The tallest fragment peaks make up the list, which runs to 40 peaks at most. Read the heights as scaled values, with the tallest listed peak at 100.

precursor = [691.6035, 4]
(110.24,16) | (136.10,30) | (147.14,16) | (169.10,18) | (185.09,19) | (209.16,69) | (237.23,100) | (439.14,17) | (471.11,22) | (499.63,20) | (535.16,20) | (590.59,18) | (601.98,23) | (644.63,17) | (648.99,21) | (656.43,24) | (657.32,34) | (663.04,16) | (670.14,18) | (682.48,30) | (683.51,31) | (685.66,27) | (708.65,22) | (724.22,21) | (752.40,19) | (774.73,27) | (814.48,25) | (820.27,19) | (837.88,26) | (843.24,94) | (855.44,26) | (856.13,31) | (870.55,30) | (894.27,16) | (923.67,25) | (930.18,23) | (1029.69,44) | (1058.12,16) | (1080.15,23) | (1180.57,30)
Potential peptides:
#1 HVPAEATPNLRNDMYLASDAIHSLK (confidence 90%)
PTMs: none; Theoretical neutral mass: 2762.3810 Da; Explained intensity: 43%; Bonds covered: 8 of 24; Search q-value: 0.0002; Observed mass: 2762.385 Da; Order not fixed by the main ion series: H1-V2, P3-A4, E5-A6, P8-D13, M14-Y15, L16-A17, S18-L24
Peak annotations: y1+ (147.14) | y8+ (870.55) | y18++ (1029.69) | y19++ (1080.15) | y21++ (1180.57) | y23+++ (843.24) | b2+ (237.23) | b13++ (708.65) | b15++ (855.44) | a2+ (209.16) | Y immonium (136.10)

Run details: Sample species: Methylorubrum extorquens PA1. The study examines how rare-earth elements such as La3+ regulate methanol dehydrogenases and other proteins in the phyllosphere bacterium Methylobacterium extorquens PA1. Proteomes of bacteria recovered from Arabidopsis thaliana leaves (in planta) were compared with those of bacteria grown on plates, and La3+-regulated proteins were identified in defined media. The sample: strain: PA1; material: bacterial cells; setting: in planta (Arabidopsis thaliana phyllosphere). enzyme=trypsin. MS instrument: Orbitrap Fusion | fragmentation: HCD. Expect fragment mass errors of up to 0.5 m/z.